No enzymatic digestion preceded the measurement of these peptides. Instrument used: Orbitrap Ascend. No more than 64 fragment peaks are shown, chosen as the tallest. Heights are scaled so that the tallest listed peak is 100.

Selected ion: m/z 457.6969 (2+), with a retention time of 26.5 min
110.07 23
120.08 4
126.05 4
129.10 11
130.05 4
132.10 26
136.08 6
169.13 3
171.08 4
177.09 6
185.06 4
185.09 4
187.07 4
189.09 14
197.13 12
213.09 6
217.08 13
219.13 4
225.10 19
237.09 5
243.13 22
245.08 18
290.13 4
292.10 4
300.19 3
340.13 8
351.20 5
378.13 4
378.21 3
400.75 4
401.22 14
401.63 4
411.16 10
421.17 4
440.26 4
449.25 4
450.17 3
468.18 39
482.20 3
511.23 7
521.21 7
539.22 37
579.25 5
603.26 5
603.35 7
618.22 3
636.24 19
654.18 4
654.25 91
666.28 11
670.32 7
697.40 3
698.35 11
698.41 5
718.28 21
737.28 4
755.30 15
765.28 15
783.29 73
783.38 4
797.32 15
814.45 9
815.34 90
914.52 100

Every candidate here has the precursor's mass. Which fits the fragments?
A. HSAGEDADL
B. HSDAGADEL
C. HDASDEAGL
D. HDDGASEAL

Choice B, HSDAGADEL. The b and y ion matches total 4 for A, 8 for B, 3 for C and 3 for D.

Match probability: 0.99
What each peak is:
110.07 → immonium H
132.10 → y1
187.07 → int DA
217.08 → int DE-CO
225.10 → b2
243.13 → y2-H2O
245.08 → int DE
340.13 → b3
411.16 → b4
450.17 → b5-H2O
468.18 → b5
511.23 → a6
521.21 → b6-H2O
539.22 → b6
636.24 → b7-H2O
654.25 → b7
755.30 → a8
765.28 → b8-H2O
783.29 → b8